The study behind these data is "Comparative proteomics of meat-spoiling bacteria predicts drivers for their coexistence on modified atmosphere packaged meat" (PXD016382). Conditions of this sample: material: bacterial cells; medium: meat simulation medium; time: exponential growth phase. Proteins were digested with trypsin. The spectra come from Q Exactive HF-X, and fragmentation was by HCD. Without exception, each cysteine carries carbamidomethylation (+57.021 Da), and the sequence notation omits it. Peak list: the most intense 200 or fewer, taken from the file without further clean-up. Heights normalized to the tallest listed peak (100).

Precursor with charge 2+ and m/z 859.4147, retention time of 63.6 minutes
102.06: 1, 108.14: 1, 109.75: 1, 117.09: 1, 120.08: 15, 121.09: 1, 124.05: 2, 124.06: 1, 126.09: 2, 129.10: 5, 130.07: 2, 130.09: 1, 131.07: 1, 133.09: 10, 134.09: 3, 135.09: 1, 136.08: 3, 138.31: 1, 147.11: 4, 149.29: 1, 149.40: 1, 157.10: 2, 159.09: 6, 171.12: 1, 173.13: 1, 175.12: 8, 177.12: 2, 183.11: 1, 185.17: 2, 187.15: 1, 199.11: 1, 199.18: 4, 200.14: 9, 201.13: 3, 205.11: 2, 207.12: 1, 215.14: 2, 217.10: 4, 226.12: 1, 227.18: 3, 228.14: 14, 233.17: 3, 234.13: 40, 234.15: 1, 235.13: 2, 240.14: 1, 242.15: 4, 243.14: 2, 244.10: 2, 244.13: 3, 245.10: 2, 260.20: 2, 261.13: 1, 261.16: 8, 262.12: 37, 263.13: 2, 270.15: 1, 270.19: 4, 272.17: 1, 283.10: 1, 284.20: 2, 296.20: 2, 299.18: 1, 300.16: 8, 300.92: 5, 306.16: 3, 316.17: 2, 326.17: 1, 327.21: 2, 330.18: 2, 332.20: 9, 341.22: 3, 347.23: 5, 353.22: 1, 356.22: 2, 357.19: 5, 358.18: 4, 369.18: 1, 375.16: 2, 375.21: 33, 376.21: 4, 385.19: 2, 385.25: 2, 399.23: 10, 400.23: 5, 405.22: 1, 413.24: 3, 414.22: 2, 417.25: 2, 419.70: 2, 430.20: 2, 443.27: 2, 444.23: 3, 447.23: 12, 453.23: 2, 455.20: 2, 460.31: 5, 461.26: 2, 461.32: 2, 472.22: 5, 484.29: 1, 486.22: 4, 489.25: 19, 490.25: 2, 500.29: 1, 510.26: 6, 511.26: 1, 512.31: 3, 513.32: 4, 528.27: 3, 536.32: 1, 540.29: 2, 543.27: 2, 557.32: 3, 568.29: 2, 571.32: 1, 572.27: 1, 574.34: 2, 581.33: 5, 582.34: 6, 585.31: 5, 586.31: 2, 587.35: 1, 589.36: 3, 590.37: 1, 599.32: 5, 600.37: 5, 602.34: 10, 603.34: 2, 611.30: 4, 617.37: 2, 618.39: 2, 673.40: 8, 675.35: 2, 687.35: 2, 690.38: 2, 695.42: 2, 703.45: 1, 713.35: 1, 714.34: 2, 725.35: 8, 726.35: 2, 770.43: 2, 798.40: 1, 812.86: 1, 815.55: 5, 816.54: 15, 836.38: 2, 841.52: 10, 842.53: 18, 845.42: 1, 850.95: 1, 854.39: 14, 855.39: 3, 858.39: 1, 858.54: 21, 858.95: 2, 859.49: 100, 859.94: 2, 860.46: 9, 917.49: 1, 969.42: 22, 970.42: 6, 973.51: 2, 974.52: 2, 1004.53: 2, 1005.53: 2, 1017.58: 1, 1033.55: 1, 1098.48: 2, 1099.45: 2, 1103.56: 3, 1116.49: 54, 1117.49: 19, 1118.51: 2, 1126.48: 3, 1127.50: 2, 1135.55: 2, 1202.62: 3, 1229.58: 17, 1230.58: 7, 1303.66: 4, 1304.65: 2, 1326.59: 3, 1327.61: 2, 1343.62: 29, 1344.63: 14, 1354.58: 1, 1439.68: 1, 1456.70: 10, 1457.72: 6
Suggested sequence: NFLNIFDENTGFMR
Confidence in the match: 0.99
Competing matches: none
Theoretical neutral mass: 1716.7930 Da
Precursor mass error: +12.7 ppm
Explained intensity: 45%
Backbone bonds with an ion: 11 of 13
Protein: Alpha-mannosidase (CNY62_00310, A0A1D2KUH3)
Residues: 476-489
Measured neutral mass: 1716.815 Da
Stretches of unproven order: N1-F2, G11-F12
Peak identities:
immonium E 102.06
immonium F 120.08
immonium F M+1 121.09
y1+ 175.12
int. LN-CO 200.14
int. LN 228.14
a2+ 234.13
a2+ M+1 235.13
int. EN 244.10
b2+ 262.12
b2+ M+1 263.13
y2+ 306.16
int. LNI 341.22
b3-H2O+ 357.19
b3-NH3+ 358.18
b3+ 375.21
b3+ M+1 376.21
a4+ 461.26
b4-NH3+ 472.22
b4+ 489.25
y4+ 510.26
y4+ M+1 511.26
a5+ 574.34
b5-NH3+ 585.31
b5-NH3+ M+1 586.31
b5+ 602.34
y5+ 611.30
y6+ 725.35
y6+ M+1 726.35
y7-H2O+ 836.38
y7+ 854.39
y7+ M+1 855.39
y8+ 969.42
y9-H2O+ 1098.48
y9+ 1116.49
y9+ M+1 1117.49
y10+ 1229.58
y10+ M+1 1230.58
y11-NH3+ 1326.59
y11+ 1343.62
y11+ M+1 1344.63
y12-NH3+ 1439.68
y12+ 1456.70